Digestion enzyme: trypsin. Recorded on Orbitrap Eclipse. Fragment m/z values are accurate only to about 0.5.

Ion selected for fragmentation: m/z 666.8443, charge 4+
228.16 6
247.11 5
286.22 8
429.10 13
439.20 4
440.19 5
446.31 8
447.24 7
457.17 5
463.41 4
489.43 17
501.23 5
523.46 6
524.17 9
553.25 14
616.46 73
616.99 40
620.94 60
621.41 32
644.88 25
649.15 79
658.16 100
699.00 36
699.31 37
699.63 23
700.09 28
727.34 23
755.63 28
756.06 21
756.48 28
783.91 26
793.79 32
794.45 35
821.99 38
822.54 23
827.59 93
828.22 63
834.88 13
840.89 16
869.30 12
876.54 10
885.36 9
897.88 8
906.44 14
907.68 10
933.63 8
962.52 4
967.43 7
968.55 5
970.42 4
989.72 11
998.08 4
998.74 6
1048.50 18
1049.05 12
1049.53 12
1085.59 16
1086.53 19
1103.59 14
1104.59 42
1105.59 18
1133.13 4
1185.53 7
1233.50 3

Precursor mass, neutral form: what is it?
From (m/z − 1.00728) × 4 we get 2663.348 Da.

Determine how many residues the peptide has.
24 residues.

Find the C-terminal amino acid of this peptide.
Arginine (R)

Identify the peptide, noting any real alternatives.
ALTNGITADQIIAYLETHAHPQMR, probability 99%

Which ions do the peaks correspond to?
y7+ at 876.54 | y8++ +T at 489.43 | y12++ at 727.34 | y13++ +I at 783.91 | y14++ +I at 840.89 | y18++ at 1048.50 | y18+++ at 699.31 | y19++ +I at 1104.59 | y20++ +G at 1133.13 | y20+++ at 756.06 | y21+++ +N at 793.79 | y22+++ +T at 827.59 | b3+ +ALT at 286.22 | b5+ +NG at 457.17 | b5-NH3+ at 440.19 | b6-NH3+ at 553.25 | b10-H2O+ at 967.43

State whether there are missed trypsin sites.
No site was missed.

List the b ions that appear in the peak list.
b3 and b5.

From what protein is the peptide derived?
General transcription and DNA repair factor IIH subunit TFB2 (TFB2, Q02939), residues 386 to 409.